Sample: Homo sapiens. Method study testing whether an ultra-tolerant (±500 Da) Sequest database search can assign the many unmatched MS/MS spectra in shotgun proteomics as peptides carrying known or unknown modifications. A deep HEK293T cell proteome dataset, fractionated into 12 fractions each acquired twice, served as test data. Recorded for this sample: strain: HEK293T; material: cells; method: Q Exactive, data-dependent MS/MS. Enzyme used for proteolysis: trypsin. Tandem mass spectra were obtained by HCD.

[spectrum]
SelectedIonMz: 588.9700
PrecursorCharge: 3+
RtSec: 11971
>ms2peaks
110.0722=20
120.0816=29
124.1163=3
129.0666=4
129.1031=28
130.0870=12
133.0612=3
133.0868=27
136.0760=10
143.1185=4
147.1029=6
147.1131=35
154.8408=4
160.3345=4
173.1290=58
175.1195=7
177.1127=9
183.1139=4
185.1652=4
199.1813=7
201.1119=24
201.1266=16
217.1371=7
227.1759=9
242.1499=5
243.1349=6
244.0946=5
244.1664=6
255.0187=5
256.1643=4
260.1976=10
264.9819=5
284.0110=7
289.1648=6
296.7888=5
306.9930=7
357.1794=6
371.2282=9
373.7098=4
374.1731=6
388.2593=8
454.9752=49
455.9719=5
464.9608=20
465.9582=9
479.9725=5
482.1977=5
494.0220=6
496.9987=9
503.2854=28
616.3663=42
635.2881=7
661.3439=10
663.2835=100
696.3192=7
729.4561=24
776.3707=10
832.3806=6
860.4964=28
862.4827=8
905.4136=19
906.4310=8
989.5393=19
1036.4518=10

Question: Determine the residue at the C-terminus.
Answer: Lysine, i.e. K.

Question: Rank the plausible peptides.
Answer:
1) (pyro)-QEREHLEMLIDQLK [99%]

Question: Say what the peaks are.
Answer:
* 110.0722 = Imm-H
* 129.1031 = y1-H2O
* 130.0870 = y1-NH3
* 147.1131 = y1
* 199.1813 = internal LI-CO
* 227.1759 = internal LI
* 242.1499 = internal QL
* 243.1349 = y4-H2O++
* 244.0946 = internal DQ
* 260.1976 = y2
* 357.1794 = internal IDQ
* 371.2282 = y3-NH3
* 374.1731 = internal LEM
* 388.2593 = y3
* 503.2854 = y4
* 616.3663 = y5
* 635.2881 = a5
* 663.2835 = b5
* 729.4561 = y6
* 776.3707 = b6
* 860.4964 = y7
* 905.4136 = b7
* 989.5393 = y8
* 1036.4518 = b8

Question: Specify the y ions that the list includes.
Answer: y1, y2, y3, y4, y5, y6, y7 and y8.

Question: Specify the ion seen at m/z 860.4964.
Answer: The m/z 860.4964 peak is y7, meaning the last 7 residues (MLIDQLK), charge 1+.